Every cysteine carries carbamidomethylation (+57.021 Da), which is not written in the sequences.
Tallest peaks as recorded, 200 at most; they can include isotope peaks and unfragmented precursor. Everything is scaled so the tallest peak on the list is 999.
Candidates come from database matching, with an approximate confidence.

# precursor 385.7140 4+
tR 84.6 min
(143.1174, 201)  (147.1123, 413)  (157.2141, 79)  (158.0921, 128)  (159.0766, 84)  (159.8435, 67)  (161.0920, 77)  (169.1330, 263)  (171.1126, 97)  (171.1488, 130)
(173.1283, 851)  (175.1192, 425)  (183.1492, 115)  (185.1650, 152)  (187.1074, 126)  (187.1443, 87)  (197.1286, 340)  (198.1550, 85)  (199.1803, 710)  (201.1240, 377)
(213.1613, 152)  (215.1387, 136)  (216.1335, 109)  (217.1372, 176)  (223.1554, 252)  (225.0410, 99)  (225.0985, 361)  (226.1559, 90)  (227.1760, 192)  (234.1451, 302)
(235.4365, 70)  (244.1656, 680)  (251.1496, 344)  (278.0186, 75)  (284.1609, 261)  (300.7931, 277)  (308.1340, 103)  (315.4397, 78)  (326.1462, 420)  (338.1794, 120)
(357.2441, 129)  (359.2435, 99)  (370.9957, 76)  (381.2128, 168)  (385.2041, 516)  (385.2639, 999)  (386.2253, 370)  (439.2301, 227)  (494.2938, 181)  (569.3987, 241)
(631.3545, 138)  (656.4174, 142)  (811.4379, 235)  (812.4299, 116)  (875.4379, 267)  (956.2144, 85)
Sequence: LITSHLPM[Oxidation]HLFSK
Confidence in the match: confident, 99%
Modifications: oxidation on M8 | Molecular formula: C71H114N18O18S | Theoretical neutral mass: 1538.8279 Da | Error: -0.7 ppm | Cleavages seen: 7 of 12
Labelled peaks: 147.1123 y1, 199.1803 a2, 216.1335 y2-H2O, 227.1760 b2, 234.1451 y2, 308.1340 int(TSH-H2O), 326.1462 int(TSH), 338.1794 int(SHL), 381.2128 y3, 439.2301 int(ITSH), 494.2938 y4, 631.3545 y5, 875.4379 y7

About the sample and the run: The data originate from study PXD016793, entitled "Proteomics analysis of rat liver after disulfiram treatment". Species: Rattus norvegicus. The peptides result from digestion with trypsin. Which instrument and fragmentation? Q Exactive and HCD.